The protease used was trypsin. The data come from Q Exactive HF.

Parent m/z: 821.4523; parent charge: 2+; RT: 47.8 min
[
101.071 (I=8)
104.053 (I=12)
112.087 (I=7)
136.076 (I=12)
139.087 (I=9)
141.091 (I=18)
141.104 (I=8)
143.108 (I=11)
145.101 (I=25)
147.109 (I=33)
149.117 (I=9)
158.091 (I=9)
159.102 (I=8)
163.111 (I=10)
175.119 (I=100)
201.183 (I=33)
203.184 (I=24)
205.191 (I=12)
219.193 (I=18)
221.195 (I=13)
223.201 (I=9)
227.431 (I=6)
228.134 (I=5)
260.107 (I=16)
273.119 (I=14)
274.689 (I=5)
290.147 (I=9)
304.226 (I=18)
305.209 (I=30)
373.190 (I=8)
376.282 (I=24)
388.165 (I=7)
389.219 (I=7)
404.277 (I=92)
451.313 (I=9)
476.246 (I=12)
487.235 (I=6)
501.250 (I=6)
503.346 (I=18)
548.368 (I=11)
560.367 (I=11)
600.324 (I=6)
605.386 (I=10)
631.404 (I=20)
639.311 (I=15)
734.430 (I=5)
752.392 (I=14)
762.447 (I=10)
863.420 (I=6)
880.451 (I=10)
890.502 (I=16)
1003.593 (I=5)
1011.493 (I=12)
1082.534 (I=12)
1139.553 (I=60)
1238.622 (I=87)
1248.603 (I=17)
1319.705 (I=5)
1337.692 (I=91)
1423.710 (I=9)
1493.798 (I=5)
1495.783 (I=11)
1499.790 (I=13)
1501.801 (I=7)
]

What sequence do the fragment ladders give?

The precursor's neutral mass is 1640.890 Da, given m/z 821.4523 and charge 2+.

From the C-terminus, the y series, with water plus one proton (19.018) as its origin:
y1 175.119: +156.101 = R
y2 290.147: +115.028 = D
y3 389.219: +99.072 = V
y4 476.246: +87.027 = S
y5 639.311: +163.065 = Y
y6 752.392: +113.081 = L/I
y7 880.451: +128.059 = Q
y8 1011.493: +131.042 = M
y9 1082.534: +71.041 = A
y10 1139.553: +57.019 = G
y11 1238.622: +99.069 = V
What remains between the final y ion and the whole peptide (MH+)? 403.28 = V with the terminal +304.21

The b-ion series, read from the N-terminus, with a start of 1.007 (one proton):
b1 404.277: +403.270 = V with the terminal +304.21
b2 503.346: +99.069 = V
b3 560.367: +57.021 = G
b4 631.404: +71.037 = A
b5 762.447: +131.043 = M
b6 890.502: +128.055 = Q
b7 1003.593: +113.091 = L/I

Record: peptide (+304.21)-VVGAMQLYSVDR, matched; mass 1640.886 Da, calculated. Caveat: nothing in these steps tells L from I.

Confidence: confident
Labelled peaks:
* 101.071 = Q immonium
* 104.053 = M immonium
* 112.087 = R-NH3 immonium
* 136.076 = Y immonium
* 158.091 = y(1)-NH3
* 175.119 = y(1)
* 228.134 = internal-VGA
* 260.107 = internal-MQ
* 273.119 = y(2)-NH3
* 290.147 = y(2)
* 373.190 = internal-MQL
* 376.282 = a(1)
* 388.165 = internal-GAMQ
* 389.219 = y(3)
* 404.277 = b(1)
* 476.246 = y(4)
* 503.346 = b(2)
* 560.367 = b(3)
* 631.404 = b(4)
* 639.311 = y(5)
* 752.392 = y(6)
* 762.447 = b(5)
* 863.420 = y(7)-NH3
* 880.451 = y(7)
* 890.502 = b(6)
* 1003.593 = b(7)
* 1011.493 = y(8)
* 1082.534 = y(9)
* 1139.553 = y(10)
* 1238.622 = y(11)